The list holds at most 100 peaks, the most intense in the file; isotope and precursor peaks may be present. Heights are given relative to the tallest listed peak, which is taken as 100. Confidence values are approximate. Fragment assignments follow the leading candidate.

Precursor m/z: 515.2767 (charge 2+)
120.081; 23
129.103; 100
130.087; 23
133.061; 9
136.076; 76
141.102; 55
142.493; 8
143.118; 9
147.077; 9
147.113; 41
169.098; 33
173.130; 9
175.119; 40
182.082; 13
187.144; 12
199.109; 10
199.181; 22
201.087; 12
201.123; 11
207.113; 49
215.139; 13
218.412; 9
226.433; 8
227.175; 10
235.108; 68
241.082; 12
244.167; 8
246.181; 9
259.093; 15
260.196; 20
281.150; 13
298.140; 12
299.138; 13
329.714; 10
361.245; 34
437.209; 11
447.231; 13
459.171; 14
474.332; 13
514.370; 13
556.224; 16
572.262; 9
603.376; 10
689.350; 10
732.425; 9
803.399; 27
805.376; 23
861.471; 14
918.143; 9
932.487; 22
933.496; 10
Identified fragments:
147.113 y1
260.196 y2
361.245 y3
474.332 y4
603.376 y5
732.425 y6
861.471 y7
932.487 y8
169.098 b2
298.140 b3
556.224 b5
129.103 y1-H2O
130.087 y1-NH3
141.102 a2
459.171 int AEEE
933.496 y8 isotope
Hits:
1. PAEEELTLK: tentative
2. PAEEEITLK: tentative

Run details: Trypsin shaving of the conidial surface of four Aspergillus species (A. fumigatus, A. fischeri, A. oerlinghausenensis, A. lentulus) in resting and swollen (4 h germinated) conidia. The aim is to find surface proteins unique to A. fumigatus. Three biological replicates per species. The sample: material: conidial surface peptides (trypsin shaving); medium: potato dextrose agar. Protease used: trypsin. Instrument for these spectra: Q Exactive HF.